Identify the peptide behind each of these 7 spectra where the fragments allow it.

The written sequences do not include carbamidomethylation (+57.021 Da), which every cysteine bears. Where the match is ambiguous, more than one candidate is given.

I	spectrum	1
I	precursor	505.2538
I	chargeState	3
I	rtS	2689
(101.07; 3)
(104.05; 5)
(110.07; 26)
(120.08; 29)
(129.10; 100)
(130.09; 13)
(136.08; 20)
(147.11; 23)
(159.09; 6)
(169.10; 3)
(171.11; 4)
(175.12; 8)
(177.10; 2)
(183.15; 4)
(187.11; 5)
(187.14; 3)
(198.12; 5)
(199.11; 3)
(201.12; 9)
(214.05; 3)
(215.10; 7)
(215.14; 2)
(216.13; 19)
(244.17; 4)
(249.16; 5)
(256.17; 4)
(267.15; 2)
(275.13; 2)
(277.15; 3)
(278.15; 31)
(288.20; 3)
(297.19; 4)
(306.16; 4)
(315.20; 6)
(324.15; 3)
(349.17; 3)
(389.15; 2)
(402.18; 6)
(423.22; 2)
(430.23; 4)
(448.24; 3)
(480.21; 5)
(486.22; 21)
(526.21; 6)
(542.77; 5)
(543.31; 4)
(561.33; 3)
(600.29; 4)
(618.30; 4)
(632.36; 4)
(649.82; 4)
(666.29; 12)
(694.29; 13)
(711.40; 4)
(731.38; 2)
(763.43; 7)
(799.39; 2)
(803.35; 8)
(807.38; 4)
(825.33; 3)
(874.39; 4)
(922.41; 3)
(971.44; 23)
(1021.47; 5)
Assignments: 147.11 y1 +K, 278.15 y2 +M, 480.21 y4 +SD, 666.29 y5 +W, 803.35 y6 +H, 402.18 y6++, 874.39 y7 +A, 971.44 y8 +P, 486.22 y8++, 542.77 y9++ +I, 600.29 y10++ +D, 649.82 y11++ +V, 216.13 b2 +SK, 315.20 b3 +V, 430.23 b4 +D, 543.31 b5 +I, 711.40 b7 +PA, 129.10 y1-H2O, 130.09 y1-NH3, 198.12 b2-H2O, 199.11 b2-NH3, 297.19 b3-H2O, 169.10 internal-PA, 187.11 internal-VD-CO, 215.10 internal-VD, 306.16 internal-PAH, 324.15 internal-HW, 389.15 internal-WSD, 526.21 internal-HWSD, 694.29 internal-PAHWSD, 104.05 M immonium, 110.07 H immonium, 159.09 W immonium
Candidate sequences:
#1 SKVDIPAHWSDMK - secure
Modifications: none
Formula: C67H104N18O20S
Mass error: +0.0 ppm
Bonds covered: 10 of 12
From protein: Protein mono-ADP-ribosyltransferase PARP14 (PARP14, Q460N5)
Protein's organism: Homo sapiens
Precursor neutral mass: 1512.740 Da

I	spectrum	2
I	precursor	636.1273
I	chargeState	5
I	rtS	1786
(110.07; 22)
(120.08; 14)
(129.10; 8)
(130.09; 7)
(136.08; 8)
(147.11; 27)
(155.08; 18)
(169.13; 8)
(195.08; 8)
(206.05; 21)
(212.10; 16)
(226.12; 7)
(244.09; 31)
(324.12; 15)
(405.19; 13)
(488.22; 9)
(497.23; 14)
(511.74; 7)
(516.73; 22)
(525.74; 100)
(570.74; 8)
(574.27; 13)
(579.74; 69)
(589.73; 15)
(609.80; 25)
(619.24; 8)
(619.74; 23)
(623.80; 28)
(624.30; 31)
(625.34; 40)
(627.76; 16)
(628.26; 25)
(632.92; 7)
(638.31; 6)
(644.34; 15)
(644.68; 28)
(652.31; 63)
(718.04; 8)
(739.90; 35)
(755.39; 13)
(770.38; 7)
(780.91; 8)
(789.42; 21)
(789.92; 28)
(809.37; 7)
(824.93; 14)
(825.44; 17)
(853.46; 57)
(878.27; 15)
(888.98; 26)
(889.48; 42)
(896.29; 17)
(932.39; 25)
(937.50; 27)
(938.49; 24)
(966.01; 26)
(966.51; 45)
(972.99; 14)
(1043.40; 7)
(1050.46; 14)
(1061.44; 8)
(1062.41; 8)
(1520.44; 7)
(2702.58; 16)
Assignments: 147.11 y1 +K, 739.90 y15++, 789.42 y16++ +V, 824.93 y17++ +A, 853.46 y18++ +G, 888.98 y19++ +A, 937.50 y20++ +P, 625.34 y20+++, 966.01 y21++ +G, 644.34 y21+++, 809.37 b8, 405.19 b8++, 497.23 b10++ +PS, 1050.46 b11 +G, 525.74 b11++, 574.27 b12++ +P, 623.80 b13++ +V, 652.31 b14++ +G, 129.10 y1-H2O, 130.09 y1-NH3, 780.91 y16-NH3++, 488.22 b10-H2O++, 516.73 b11-H2O++, 155.08 internal-GP, 226.12 internal-PQ, 110.07 H immonium, 624.30 b13++ M+1, 789.92 y16++ M+1, 825.44 y17++ M+1, 889.48 y19++ M+1, 966.51 y21++ M+1
Candidate sequences:
#1 HGNRGETGPSGPVGPAGAVGPRGPSGPQGIRGDK - probable
Modifications: none
Formula: C132H214N48O44
Mass error: +0.6 ppm
Bonds covered: 12 of 33
From protein: Collagen alpha-2(I) chain (COL1A2, P08123)
Protein's organism: Homo sapiens
Precursor neutral mass: 3175.600 Da

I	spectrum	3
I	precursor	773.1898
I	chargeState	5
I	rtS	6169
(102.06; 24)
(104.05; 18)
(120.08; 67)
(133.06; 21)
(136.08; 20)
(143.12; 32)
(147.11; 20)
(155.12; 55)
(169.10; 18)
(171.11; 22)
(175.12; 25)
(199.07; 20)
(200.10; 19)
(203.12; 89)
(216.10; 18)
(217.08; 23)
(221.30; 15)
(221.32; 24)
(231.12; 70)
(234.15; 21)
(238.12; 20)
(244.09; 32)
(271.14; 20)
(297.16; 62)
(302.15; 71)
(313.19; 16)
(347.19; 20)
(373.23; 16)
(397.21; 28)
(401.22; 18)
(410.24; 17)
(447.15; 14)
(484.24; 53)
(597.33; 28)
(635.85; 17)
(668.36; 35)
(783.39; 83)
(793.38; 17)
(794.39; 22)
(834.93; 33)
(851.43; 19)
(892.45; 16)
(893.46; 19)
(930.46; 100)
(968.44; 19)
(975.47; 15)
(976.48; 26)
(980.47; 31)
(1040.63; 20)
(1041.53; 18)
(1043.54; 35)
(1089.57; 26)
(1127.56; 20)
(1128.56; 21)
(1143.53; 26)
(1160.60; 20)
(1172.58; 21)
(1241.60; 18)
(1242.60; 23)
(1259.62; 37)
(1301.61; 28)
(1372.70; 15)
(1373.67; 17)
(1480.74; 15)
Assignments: 147.11 y1 +K, 234.15 y2 +S, 397.21 y3 +Y, 484.24 y4 +S, 597.33 y5 +I, 668.36 y6 +A, 783.39 y7 +D, 930.46 y8 +F, 1043.54 y9 +L, 1172.58 y10 +E, 1259.62 y11 +S, 1372.70 y12 +I, 834.93 y15++ +PAQ, 231.12 b2 +VM, 302.15 b3 +A, 401.22 b4 +V, 1480.74 b15, 1241.60 y11-H2O, 1242.60 y11-NH3, 203.12 a2, 373.23 a4, 143.12 internal-AV-CO, 169.10 internal-PA, 171.11 internal-AV, 199.07 internal-SE-H2O, 200.10 internal-AQ, 217.08 internal-SE, 297.16 internal-PAQ, 313.19 internal-AQI, 410.24 internal-PAQI, 102.06 E immonium, 104.05 M immonium, 120.08 F immonium, 136.08 Y immonium
Candidate sequences:
#1 VMAVDALASSHPLSTPASEIN(deam)TPAQISELFDAISYSK - uncertain
#2 VMAVDALASSHPLSTPASEINTPAQISELFDAISYSK via the M+1 peak - outside chance
The 1 Da shift has two readings: isotope or deamidation.
From protein: Aminopeptidase N (ANPEP, P15144)
Protein's organism: Homo sapiens
Precursor neutral mass: 3860.913 Da

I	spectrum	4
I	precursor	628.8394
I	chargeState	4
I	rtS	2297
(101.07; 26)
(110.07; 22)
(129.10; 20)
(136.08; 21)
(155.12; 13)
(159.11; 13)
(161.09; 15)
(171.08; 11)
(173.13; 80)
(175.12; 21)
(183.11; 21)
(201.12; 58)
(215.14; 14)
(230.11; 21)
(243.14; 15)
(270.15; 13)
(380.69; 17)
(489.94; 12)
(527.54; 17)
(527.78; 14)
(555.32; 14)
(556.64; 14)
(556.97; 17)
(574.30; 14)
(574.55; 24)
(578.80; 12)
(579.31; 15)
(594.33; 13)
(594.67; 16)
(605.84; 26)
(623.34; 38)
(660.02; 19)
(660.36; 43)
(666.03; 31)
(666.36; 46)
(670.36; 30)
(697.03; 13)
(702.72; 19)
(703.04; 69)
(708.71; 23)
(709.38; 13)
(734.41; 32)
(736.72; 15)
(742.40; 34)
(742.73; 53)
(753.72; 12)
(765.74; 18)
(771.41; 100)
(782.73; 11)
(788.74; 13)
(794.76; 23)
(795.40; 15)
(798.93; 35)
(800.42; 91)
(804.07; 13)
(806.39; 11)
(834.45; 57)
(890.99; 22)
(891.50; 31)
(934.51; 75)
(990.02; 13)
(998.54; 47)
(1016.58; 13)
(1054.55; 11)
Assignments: 175.12 y1 +R, 555.32 y9++, 605.84 y10++ +T, 670.36 y11++ +E, 734.41 y12++ +K, 489.94 y12+++, 798.93 y13++ +E, 834.45 y14++ +A, 556.64 y14+++, 890.99 y15++ +L, 594.33 y15+++, 934.51 y16++ +S, 623.34 y16+++, 998.54 y17++ +Q, 666.03 y17+++, 708.71 y18+++ +Q, 742.40 y19+++ +T, 771.41 y20+++ +S, 800.42 y21+++ +S, 201.12 b2 +LS, 990.02 y17-NH3++, 183.11 b2-H2O, 270.15 b3-H2O, 578.80 b11-NH3++, 173.13 a2, 215.14 internal-LT, 230.11 internal-TQ, 101.07 Q immonium, 110.07 H immonium, 556.97 y14+++ M+1, 579.31 b11-NH3++ M+1, 594.67 y15+++ M+1, 666.36 y17+++ M+1, 742.73 y19+++ M+1, 891.50 y15++ M+1
Candidate sequences:
#1 LSSTQQSLAEKETHLTNLRAER - secure
Modifications: none
Formula: C104H178N34O38
Mass error: +9.7 ppm
Bonds covered: 14 of 21
From protein: ELKS/Rab6-interacting/CAST family member 1 (ERC1, Q8IUD2)
Protein's organism: Homo sapiens
Precursor neutral mass: 2511.328 Da

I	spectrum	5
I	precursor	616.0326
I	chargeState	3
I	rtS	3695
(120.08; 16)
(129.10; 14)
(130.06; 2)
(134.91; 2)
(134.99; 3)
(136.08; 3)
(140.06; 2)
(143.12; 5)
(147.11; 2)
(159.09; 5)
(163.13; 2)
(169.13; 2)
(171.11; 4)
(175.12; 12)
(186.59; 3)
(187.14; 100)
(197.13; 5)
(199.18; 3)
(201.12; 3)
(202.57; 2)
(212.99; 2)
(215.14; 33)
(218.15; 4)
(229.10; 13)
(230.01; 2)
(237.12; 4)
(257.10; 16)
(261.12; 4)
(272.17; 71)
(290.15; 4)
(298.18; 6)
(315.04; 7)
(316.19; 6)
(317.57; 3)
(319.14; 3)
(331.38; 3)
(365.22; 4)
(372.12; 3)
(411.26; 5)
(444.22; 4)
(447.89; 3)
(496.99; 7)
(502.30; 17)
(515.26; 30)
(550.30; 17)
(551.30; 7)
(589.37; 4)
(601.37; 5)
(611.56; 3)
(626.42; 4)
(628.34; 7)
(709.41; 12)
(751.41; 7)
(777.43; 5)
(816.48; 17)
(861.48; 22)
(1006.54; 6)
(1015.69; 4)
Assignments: 147.11 y1 +K, 218.15 y2 +A, 365.22 y3 +F, 550.30 y5 +AN, 777.43 y7 +NL, 1006.54 y9 +TQ, 709.41 y13++, 816.48 y15++ +TL, 215.14 b2 +TL, 316.19 b3 +T, 129.10 y1-H2O, 201.12 y2-NH3, 197.13 b2-H2O, 298.18 b3-H2O, 411.26 b4-H2O, 187.14 a2, 120.08 F immonium
Candidate sequences:
#1 TLTLIAKVTQNLANFAK - secure
Modifications: none
Formula: C84H144N22O24
Mass error: +1.9 ppm
Bonds covered: 9 of 16
From protein: Disabled homolog 2-interacting protein (DAB2IP, Q5VWQ8)
Protein's organism: Homo sapiens
Precursor neutral mass: 1845.076 Da

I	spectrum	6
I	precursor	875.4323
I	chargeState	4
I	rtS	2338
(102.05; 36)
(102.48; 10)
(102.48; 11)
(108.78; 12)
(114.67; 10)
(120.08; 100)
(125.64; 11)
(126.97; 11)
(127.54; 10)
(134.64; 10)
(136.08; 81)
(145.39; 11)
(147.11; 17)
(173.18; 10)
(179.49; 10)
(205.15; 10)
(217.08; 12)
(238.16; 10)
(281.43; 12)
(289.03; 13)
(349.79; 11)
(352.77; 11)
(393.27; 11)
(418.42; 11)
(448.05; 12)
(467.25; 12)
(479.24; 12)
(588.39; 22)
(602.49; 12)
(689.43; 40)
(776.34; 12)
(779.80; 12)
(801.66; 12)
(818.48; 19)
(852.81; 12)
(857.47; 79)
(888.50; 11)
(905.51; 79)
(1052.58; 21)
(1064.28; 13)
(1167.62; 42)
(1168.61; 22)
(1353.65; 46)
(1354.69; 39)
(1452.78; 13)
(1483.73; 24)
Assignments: 147.11 y1 +K, 588.39 y5, 689.43 y6 +T, 818.48 y7 +E, 905.51 y8 +S, 1052.58 y9 +F, 1167.62 y10 +D, 1353.65 y12 +GE, 888.50 y8-NH3, 1483.73 y25-H2O++, 217.08 internal-ES, 102.05 E immonium, 120.08 F immonium, 136.08 Y immonium
Candidate sequences:
#1 RALSSQHQARIEIESFYEGEDFSETLTRAK - probable
Modifications: none
Formula: C151H236N44O52
Mass error: -5.0 ppm
Bonds covered: 8 of 29
From protein: Endoplasmic reticulum chaperone BiP (HSPA5, P11021)
Protein's organism: Homo sapiens
Precursor neutral mass: 3497.700 Da

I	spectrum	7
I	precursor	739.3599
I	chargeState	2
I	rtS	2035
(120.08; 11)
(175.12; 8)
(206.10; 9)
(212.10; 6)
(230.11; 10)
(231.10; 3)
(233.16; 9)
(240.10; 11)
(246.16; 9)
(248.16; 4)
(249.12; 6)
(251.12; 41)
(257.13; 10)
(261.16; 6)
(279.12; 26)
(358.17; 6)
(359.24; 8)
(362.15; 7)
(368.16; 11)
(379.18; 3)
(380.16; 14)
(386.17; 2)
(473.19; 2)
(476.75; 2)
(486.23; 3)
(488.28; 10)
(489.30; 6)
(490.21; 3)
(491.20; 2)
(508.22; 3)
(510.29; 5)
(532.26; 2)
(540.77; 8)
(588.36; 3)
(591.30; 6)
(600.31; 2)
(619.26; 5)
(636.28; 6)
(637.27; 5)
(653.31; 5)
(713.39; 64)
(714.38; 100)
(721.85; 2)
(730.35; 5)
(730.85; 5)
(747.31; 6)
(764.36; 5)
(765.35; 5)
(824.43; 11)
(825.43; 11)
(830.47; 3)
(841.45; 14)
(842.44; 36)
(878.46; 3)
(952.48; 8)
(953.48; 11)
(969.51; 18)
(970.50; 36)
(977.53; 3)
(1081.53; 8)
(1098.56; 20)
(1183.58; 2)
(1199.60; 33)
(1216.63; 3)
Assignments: 175.12 y1 +R, 246.16 y2 +A, 359.24 y3 +L, 488.28 y4 +E, 713.39 y6 +PQ, 842.44 y7 +Q(deam), 970.50 y8 +Q, 1098.56 y9 +Q, 1199.60 y10 +T, 600.31 y10++, 279.12 b2 +MF, 380.16 b3 +T, 508.22 b4 +Q, 636.28 b5 +Q, 824.43 y7-H2O, 952.48 y8-H2O, 953.48 y8-NH3, 476.75 y8-H2O++, 1081.53 y9-NH3, 540.77 y9-H2O++, 591.30 y10-H2O++, 362.15 b3-H2O, 490.21 b4-H2O, 491.20 b4-NH3, 619.26 b5-NH3, 747.31 b6-H2O, 251.12 a2, 730.35 parent-H2O++, 730.85 parent-NH3++, 212.10 internal-TQ-H2O, 230.11 internal-TQ, 249.12 internal-FT, 257.13 internal-QQ, 358.17 internal-TQQ, 386.17 internal-QQQ(deam), 120.08 F immonium, 825.43 y7-H2O M+1
Candidate sequences:
#1 MFTQQQ(deam)PQELAR - uncertain
#2 MFTQQQPQ(deam)ELAR - outside chance
The peaks do not settle the modification site.
From protein: BTB/POZ domain-containing protein KCTD12 (KCTD12, Q96CX2)
Protein's organism: Homo sapiens
Precursor neutral mass: 1476.705 Da

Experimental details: This one is from Homo sapiens. Enzymatic digestion was performed using trypsin. Precursors were fragmented using HCD.